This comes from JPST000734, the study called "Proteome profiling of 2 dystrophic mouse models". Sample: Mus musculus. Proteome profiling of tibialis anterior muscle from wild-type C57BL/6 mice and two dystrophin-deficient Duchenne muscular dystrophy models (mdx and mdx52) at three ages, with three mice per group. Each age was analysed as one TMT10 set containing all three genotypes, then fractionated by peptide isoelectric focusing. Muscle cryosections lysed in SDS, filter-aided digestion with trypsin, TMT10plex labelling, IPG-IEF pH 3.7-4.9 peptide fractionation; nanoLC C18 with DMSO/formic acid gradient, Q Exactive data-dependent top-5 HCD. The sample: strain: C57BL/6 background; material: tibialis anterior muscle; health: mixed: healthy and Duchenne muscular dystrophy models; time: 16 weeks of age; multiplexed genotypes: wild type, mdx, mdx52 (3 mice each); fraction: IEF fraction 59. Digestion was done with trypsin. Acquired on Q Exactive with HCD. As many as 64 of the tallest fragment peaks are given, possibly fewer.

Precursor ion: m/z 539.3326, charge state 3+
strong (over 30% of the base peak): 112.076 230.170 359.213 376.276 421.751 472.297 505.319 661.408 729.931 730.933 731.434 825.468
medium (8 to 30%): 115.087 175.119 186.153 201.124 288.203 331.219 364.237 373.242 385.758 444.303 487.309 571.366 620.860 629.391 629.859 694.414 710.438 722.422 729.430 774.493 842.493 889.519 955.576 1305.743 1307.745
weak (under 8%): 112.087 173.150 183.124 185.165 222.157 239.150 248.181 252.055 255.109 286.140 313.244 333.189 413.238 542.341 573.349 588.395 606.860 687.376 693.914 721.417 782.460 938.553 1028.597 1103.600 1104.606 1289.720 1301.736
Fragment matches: y1 +K(+229.16) (376.276) | y2 +E (505.319) | y3 +R (661.408) | y3 2+ (331.219) | y4 +L (774.493) | y5 2+ +L (444.303) | y8 2+ +LQE (629.391) | b1 +(+229.16)-E (359.213) | b2 +L (472.297) | b5 +QEL (842.493) | b6 +L (955.576) | b8 2+ +RE (620.860) | y2-H2O (487.309) | b5-NH3 (825.468) | b6-NH3 (938.553) | imm. R-NH3 (112.087) | whole tag (230.170)
Assignment: (+229.16)-ELQELLREK(+229.16)
Certainty: confident
Close rivals: none
PTMs: a TMT 6/10/11-plex tag on the N-terminus and a TMT 6/10/11-plex tag on K9
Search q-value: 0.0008
Protein: Golgb1 protein (Golgb1, B2RWW2)
Protein positions: 1997-2005
Protein's organism: Mus musculus
Neutral mass: 1614.976 Da